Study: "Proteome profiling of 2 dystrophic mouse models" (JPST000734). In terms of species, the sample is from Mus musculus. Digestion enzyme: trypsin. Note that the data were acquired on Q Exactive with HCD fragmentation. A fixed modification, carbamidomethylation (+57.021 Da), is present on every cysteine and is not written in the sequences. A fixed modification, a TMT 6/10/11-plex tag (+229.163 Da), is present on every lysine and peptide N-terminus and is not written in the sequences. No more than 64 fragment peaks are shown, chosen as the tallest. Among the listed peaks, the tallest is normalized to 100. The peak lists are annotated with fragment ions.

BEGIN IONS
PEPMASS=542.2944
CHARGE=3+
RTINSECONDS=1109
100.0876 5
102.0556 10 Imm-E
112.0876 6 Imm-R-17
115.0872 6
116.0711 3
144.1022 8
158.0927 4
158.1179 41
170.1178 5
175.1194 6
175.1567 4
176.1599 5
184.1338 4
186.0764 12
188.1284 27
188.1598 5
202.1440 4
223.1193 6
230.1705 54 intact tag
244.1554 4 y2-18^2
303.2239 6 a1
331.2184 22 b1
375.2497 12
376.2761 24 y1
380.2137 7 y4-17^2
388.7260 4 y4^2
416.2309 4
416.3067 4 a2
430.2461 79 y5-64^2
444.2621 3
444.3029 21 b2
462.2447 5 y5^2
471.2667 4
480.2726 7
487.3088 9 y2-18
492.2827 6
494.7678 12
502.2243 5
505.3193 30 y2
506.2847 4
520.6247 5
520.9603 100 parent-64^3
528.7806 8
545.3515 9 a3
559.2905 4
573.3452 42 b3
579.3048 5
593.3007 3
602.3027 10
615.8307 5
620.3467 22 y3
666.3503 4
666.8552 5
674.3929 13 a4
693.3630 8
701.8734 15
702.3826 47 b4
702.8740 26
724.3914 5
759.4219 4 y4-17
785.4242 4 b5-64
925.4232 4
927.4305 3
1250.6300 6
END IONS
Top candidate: TLEEM[Oxidation]RDEK [0.99]
Modifications: oxidation on M5
Monoisotopic mass: 1623.8544 Da
Mass error: +4.3 ppm
Bond coverage: 8 of 8
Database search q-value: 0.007
From protein: Myosin-4 (Myh4, Q5SX39)
Peptide ends: one end was not made by the enzyme